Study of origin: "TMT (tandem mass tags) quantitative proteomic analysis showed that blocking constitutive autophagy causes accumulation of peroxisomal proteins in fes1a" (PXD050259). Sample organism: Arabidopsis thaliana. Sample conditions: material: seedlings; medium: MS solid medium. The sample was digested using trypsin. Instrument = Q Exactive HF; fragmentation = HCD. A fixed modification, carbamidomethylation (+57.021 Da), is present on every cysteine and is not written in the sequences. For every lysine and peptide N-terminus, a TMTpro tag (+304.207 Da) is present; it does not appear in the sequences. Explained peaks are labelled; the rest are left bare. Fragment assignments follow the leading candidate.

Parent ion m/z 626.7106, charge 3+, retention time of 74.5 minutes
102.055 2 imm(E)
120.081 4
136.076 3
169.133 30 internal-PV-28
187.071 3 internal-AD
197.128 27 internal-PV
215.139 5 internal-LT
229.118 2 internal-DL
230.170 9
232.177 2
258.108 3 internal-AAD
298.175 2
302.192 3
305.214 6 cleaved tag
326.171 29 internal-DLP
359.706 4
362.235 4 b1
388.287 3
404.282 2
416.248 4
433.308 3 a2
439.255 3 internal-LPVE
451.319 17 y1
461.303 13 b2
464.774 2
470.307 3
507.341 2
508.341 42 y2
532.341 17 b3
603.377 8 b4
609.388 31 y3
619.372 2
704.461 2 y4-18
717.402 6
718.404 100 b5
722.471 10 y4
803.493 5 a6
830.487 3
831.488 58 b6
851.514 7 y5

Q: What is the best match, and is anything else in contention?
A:
1) GVAADLPVELTGK (confidence 99%)

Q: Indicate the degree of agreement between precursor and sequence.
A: Error -1.0 ppm vs. calculated m/z 626.7112.

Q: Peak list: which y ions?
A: y1, y2, y3, y4 and y5.